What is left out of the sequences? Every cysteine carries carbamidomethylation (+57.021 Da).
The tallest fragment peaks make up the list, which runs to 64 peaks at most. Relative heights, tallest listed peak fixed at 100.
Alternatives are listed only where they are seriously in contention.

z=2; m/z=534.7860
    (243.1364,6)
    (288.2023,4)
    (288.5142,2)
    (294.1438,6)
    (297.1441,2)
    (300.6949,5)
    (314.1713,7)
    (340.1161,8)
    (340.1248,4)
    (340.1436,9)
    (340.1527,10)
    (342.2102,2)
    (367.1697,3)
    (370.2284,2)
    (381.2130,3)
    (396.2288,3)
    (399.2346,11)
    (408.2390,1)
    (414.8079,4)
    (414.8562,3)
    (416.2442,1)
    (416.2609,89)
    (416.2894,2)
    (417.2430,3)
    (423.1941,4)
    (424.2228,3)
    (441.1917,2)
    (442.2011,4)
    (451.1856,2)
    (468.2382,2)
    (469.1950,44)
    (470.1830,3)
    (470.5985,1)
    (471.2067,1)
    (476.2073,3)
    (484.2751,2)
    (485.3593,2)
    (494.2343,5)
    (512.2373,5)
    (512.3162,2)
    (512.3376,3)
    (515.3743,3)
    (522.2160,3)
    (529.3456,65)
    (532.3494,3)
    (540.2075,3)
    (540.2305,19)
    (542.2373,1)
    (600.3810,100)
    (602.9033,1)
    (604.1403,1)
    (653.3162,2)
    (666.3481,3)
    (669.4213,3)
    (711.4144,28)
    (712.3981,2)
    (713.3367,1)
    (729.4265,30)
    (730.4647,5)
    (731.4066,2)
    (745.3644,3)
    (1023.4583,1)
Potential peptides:
#1 [Gln->pyro-Glu]-QDLEALGALR (confidence 99%)
Modified residues: cyclisation to pyroglutamate on the N-terminus
Matched intensity: 78%
Bond coverage: 5 of 9
From protein: Cation/multidrug efflux pump AcrB (acrB, A0A0H3CCS3)
Position in protein: 765-774
Species: Caulobacter vibrioides
Interpreted peaks:
y2	288.2023
y4	416.2609
y5	529.3456
y6	600.3810
y6^2	300.6949
y7	729.4265
b3	340.1527
b4	469.1950
b5	540.2305
b6	653.3162
y3-17	342.2102
y4-17	399.2346
y5-17	512.3162
y7-18	711.4144
y7-17	712.3981
b4-18	451.1856
b5-18	522.2160
a5	512.2373
internal LE	243.1364
internal LEA	314.1713

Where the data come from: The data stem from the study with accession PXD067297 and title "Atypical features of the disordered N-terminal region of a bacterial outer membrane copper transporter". The specimen is from Caulobacter vibrioides NA1000. Experimental condition: strain: NA1000; medium: PYE. The peptides come from proteins digested with trypsin. These spectra were measured on timsTOF Pro.